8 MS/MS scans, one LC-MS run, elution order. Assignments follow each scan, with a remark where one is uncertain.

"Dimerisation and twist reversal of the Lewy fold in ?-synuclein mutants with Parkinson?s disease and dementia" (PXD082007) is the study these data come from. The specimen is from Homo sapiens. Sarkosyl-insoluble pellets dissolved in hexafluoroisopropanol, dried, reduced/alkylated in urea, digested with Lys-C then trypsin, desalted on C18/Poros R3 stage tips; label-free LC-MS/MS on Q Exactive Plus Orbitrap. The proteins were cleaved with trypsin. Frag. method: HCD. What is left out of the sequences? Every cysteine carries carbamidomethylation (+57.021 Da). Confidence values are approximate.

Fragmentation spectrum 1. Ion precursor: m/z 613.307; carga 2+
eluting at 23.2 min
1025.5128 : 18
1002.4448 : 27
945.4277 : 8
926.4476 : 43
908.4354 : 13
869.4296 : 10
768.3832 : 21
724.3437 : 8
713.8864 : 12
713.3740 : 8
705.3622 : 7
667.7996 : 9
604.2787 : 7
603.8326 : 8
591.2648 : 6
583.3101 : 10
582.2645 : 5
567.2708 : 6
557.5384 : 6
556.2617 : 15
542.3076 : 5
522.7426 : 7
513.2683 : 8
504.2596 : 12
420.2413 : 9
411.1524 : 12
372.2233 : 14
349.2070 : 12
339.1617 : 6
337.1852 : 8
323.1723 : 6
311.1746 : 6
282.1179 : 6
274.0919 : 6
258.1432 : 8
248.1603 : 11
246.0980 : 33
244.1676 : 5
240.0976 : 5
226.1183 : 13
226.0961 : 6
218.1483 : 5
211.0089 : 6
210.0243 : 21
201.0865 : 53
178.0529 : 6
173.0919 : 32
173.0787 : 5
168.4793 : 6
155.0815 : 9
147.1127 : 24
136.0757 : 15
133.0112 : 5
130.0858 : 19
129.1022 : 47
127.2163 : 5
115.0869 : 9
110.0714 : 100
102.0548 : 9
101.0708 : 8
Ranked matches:
* AEVGTGQYATTK | 99%
Ion assignments: 147.1127 y1+ +K, 248.1603 y2+ +T, 349.2070 y3+ +T, 420.2413 y4+ +A, 583.3101 y5+ +Y, 768.3832 y7+ +GQ, 869.4296 y8+ +T, 926.4476 y9+ +G, 1025.5128 y10+ +V, 513.2683 y10++, 201.0865 b2+ +AE, 129.1022 y1-H2O+, 130.0858 y1-NH3+, 908.4354 y9-H2O+, 504.2596 y10-H2O++, 339.1617 b4-H2O+, 173.0919 a2+, 258.1432 internal VGT, 101.0708 imm Q, 102.0548 imm E, 136.0757 imm Y

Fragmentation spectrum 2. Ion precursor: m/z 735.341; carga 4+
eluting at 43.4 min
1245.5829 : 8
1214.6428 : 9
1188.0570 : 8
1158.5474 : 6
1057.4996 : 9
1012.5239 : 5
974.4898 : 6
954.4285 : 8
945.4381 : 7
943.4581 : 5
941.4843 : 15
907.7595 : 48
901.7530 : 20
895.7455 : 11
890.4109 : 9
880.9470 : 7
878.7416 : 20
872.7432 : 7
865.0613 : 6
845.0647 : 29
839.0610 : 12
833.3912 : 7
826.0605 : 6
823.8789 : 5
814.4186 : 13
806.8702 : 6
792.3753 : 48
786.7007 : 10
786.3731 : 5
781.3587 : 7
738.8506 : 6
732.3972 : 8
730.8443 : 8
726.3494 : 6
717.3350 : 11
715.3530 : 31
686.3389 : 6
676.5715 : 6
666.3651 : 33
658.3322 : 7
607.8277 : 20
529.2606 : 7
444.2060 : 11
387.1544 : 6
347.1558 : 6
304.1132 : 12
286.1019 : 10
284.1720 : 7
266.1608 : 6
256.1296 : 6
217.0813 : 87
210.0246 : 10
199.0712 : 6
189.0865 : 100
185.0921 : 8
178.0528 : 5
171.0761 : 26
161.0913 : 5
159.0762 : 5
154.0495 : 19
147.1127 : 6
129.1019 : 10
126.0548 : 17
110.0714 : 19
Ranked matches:
* SESTGTPGHLRSDTEHSTNEVGTLCHK picked at isotope +1 | 99%
Ion assignments: 147.1127 y1+ +K, 284.1720 y2+ +H, 444.2060 y3+ +C, 658.3322 y5+ +TL, 715.3530 y6+ +G, 814.4186 y7+ +V, 943.4581 y8+ +E, 1057.4996 y9+ +N, 529.2606 y9++, 1158.5474 y10+ +T, 1245.5829 y11+ +S, 806.8702 y14++ +TEH, 1188.0570 y21++, 792.3753 y21+++, 826.0605 y22+++ +T, 845.0647 y23+++ +G, 878.7416 y24+++ +T, 907.7595 y25+++ +S, 217.0813 b2+ +SE, 304.1132 b3+ +S, 890.4109 b17++, 129.1019 y1-H2O+, 266.1608 y2-H2O+, 199.0712 b2-H2O+, 286.1019 b3-H2O+, 387.1544 b4-H2O+, 189.0865 a2+, 730.8443 prec-NH3++++, 159.0762 internal TG, 256.1296 internal GTP, 347.1558 internal STGT, 110.0714 imm H

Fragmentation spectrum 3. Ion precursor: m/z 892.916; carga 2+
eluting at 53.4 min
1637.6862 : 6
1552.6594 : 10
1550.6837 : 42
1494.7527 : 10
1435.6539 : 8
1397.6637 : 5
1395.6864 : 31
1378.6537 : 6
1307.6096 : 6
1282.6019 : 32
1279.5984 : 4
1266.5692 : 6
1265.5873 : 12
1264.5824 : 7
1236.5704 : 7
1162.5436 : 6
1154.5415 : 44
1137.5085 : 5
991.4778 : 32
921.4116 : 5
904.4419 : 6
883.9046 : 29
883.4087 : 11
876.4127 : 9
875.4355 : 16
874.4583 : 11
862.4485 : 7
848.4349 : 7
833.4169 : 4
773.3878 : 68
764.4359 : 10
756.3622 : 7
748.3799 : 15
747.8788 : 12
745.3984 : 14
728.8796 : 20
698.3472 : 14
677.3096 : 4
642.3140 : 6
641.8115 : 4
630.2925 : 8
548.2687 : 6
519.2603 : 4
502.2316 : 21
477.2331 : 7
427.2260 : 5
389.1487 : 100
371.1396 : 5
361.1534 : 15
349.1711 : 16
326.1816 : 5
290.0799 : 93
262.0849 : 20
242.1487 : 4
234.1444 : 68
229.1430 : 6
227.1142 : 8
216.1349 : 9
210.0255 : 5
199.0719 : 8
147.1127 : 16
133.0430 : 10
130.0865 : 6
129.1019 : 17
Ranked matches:
* CEVLQYSAREAQDSK picked at isotope +1 | 99%
Ion assignments: 147.1127 y1+ +K, 234.1444 y2+ +S, 349.1711 y3+ +D, 477.2331 y4+ +Q, 548.2687 y5+ +A, 677.3096 y6+ +E, 833.4169 y7+ +R, 904.4419 y8+ +A, 991.4778 y9+ +S, 1154.5415 y10+ +Y, 1282.6019 y11+ +Q, 641.8115 y11++, 1395.6864 y12+ +L, 698.3472 y12++, 1494.7527 y13+ +V, 747.8788 y13++, 290.0799 b2+ +CE, 389.1487 b3+ +V, 502.2316 b4+ +L, 630.2925 b5+ +Q, 1236.5704 b10+, 1307.6096 b11+ +A, 1435.6539 b12+ +Q, 1550.6837 b13+ +D, 129.1019 y1-H2O+, 130.0865 y1-NH3+, 216.1349 y2-H2O+, 1137.5085 y10-NH3+, 1264.5824 y11-H2O+, 1265.5873 y11-NH3+, 1378.6537 y12-NH3+, 371.1396 b3-H2O+, 133.0430 a1+, 262.0849 a2+, 361.1534 a3+, 883.4087 prec-H2O++, 883.9046 prec-NH3++, 242.1487 internal LQ, 642.3140 y11++ iso1, 748.3799 y13++ iso1

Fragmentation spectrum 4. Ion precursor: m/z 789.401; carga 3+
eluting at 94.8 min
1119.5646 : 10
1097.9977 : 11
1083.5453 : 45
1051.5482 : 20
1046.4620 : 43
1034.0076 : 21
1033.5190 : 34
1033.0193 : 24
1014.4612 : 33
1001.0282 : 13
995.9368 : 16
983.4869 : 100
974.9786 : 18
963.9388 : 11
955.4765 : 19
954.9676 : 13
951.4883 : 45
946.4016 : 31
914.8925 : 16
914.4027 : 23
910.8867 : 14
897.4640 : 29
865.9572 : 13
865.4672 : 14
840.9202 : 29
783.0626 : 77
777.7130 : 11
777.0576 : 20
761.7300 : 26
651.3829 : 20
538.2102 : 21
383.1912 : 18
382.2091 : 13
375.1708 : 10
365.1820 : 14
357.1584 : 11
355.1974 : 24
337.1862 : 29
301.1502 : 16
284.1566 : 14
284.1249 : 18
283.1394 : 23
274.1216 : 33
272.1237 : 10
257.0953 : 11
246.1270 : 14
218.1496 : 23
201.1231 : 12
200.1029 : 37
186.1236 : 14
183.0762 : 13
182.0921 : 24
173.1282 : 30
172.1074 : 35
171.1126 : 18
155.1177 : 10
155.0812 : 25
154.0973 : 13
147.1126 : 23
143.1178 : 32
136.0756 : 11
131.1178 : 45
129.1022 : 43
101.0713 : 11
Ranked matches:
* QATVGDINTERP(ox)GMLDFTGKAK picked at isotope +1 | 85%
Ion assignments: 147.1126 y1+ +K, 218.1496 y2+ +A, 651.3829 y6+, 840.9202 y15++, 897.4640 y16++ +I, 954.9676 y17++ +D, 983.4869 y18++ +G, 1033.0193 y19++ +V, 1083.5453 y20++ +T, 200.1029 b2+ +QA, 301.1502 b3+ +T, 129.1022 y1-H2O+, 201.1231 y2-NH3+, 974.9786 y18-NH3++, 182.0921 b2-H2O+, 183.0762 b2-NH3+, 283.1394 b3-H2O+, 284.1249 b3-NH3+, 382.2091 b4-H2O+, 383.1912 b4-NH3+, 101.0713 a1+, 172.1074 a2+, 783.0626 prec-H2O+++, 186.1236 internal GK, 272.1237 internal VGD, 955.4765 y17++ iso1, 1033.5190 y19++ iso1

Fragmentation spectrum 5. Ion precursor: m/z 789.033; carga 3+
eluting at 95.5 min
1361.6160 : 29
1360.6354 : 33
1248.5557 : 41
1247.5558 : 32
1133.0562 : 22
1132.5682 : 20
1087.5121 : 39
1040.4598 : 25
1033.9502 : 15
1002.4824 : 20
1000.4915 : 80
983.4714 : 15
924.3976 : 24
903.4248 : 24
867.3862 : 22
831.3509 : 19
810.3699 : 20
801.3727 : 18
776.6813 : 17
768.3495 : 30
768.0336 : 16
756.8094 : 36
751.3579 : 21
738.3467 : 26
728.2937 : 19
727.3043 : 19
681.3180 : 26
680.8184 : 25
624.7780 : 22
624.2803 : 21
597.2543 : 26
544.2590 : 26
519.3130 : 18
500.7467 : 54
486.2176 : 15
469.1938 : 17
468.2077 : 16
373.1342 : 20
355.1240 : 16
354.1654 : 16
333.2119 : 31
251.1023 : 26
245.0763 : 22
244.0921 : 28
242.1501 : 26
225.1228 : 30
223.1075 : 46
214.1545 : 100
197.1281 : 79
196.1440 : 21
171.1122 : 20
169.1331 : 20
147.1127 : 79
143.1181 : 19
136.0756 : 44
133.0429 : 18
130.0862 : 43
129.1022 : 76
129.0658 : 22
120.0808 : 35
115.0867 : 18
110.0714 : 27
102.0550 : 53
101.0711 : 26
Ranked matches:
* QIEDQMTRLCSPSCHSVSVK picked at isotope +3 | 60%
* QIEDQ(deam)MTRLCSPSCHSVSVK picked at isotope +2 | 30%
The 1 Da shift has two readings: isotope or deamidation.
Ion assignments, taking the likeliest candidate: 147.1127 y1+ +K, 333.2119 y3+ +SV, 519.3130 y5+ +SV, 903.4248 y8+ +SCH, 1000.4915 y9+ +P, 500.7467 y9++, 1087.5121 y10+ +S, 544.2590 y10++, 1247.5558 y11+ +C, 624.2803 y11++, 1360.6354 y12+ +L, 680.8184 y12++, 242.1501 b2+ +QI, 486.2176 b4+ +ED, 1002.4824 b8+, 129.1022 y1-H2O+, 130.0862 y1-NH3+, 983.4714 y9-NH3+, 225.1228 b2-NH3+, 354.1654 b3-NH3+, 468.2077 b4-H2O+, 469.1938 b4-NH3+, 597.2543 b5-NH3+, 727.3043 b6-H2O+, 728.2937 b6-NH3+, 101.0711 a1+, 214.1545 a2+, 244.0921 internal DQ, 245.0763 internal ED, 355.1240 internal EDQ-H2O, 373.1342 internal EDQ, 102.0550 imm E, 110.0714 imm H, 133.0429 imm C(cam), 624.7780 y11++ iso1, 681.3180 y12++ iso1, 1248.5557 y11+ iso1

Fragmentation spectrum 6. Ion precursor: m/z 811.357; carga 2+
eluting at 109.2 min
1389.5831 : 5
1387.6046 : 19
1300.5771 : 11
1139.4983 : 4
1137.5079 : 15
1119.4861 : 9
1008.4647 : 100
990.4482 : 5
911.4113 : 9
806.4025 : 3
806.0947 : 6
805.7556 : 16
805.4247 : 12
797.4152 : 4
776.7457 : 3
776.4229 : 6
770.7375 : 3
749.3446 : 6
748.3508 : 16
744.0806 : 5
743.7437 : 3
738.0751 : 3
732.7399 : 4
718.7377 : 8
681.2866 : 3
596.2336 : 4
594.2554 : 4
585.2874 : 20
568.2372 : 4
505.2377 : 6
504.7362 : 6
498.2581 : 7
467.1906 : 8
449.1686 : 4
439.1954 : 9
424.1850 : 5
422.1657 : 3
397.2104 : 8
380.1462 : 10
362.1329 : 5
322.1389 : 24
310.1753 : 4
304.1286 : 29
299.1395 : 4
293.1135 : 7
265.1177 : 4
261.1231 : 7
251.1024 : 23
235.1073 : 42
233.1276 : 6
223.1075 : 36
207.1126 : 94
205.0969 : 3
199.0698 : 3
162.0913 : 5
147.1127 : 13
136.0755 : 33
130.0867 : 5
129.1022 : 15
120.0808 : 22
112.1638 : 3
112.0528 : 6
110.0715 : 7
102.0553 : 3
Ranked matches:
* SFSYEPYYSTSYK | 99%
Ion assignments: 147.1127 y1+ +K, 310.1753 y2+ +Y, 397.2104 y3+ +S, 498.2581 y4+ +T, 585.2874 y5+ +S, 748.3508 y6+ +Y, 911.4113 y7+ +Y, 1008.4647 y8+ +P, 504.7362 y8++, 1137.5079 y9+ +E, 1300.5771 y10+ +Y, 1387.6046 y11+ +S, 235.1073 b2+ +SF, 322.1389 b3+ +S, 129.1022 y1-H2O+, 130.0867 y1-NH3+, 990.4482 y8-H2O+, 304.1286 b3-H2O+, 467.1906 b4-H2O+, 596.2336 b5-H2O+, 207.1126 a2+, 223.1075 internal SY-CO, 233.1276 internal PY-CO, 251.1024 internal SY, 261.1231 internal PY, 265.1177 internal YE-CO, 293.1135 internal YE, 362.1329 internal SYE-H2O, 380.1462 internal SYE, 424.1850 internal PYY, 102.0553 imm E, 120.0808 imm F, 136.0755 imm Y, 505.2377 y8++ iso1

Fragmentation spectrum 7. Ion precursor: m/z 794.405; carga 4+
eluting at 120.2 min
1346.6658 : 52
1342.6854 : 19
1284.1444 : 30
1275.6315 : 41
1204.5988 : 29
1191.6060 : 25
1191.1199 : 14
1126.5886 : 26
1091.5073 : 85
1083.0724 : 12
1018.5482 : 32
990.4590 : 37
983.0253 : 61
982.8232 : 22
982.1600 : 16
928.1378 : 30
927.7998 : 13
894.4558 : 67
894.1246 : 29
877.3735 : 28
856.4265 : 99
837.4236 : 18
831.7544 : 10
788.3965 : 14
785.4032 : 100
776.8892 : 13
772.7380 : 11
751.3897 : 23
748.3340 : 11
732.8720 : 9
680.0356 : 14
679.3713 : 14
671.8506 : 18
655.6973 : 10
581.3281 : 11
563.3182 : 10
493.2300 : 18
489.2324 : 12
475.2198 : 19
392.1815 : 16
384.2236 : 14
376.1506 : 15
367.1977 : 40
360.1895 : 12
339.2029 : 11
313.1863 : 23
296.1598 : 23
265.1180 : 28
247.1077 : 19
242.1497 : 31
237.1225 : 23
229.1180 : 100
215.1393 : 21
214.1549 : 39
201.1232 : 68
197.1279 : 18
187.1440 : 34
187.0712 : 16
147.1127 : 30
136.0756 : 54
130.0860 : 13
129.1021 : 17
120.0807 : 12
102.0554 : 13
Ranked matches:
* VEYTLGEESEAPGQRALPSEELNRQLEK picked at isotope +2 | 90%
Ion assignments: 147.1127 y1+ +K, 1342.6854 y11+, 671.8506 y11++, 983.0253 y17++, 655.6973 y17+++, 1018.5482 y18++ +A, 679.3713 y18+++, 1083.0724 y19++ +E, 1126.5886 y20++ +S, 751.3897 y20+++, 1191.1199 y21++ +E, 837.4236 y22+++ +E, 1284.1444 y23++ +G, 856.4265 y23+++, 894.1246 y24+++ +L, 927.7998 y25+++ +T, 982.1600 y26+++ +Y, 229.1180 b2+ +VE, 392.1815 b3+ +Y, 493.2300 b4+ +T, 129.1021 y1-H2O+, 130.0860 y1-NH3+, 1275.6315 y23-NH3++, 475.2198 b4-H2O+, 990.4590 b9-H2O+, 201.1232 a2+, 187.0712 internal GE, 187.1440 internal TL-CO, 197.1279 internal TL-H2O, 214.1549 internal QL-CO, 215.1393 internal TL, 237.1225 internal YT-CO, 242.1497 internal QL, 247.1077 internal YT-H2O, 265.1180 internal YT, 102.0554 imm E, 136.0756 imm Y, 894.4558 y24+++ iso1, 928.1378 y25+++ iso1

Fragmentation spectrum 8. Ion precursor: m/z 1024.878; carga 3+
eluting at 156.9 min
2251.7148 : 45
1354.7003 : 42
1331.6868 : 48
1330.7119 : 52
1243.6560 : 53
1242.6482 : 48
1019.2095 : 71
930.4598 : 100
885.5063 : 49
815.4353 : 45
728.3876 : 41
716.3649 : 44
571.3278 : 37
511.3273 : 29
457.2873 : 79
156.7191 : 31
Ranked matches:
* YRIPADVDPLTITSSLSSDGVLTVN(deam)GPRK | 80%
Ion assignments: 457.2873 y4+, 885.5063 y8+, 1243.6560 y12+, 716.3649 b6+, 815.4353 b7+ +V, 930.4598 b8+ +D, 728.3876 b13++, 1242.6482 b24-NH3++, 1019.2095 prec-NH3+++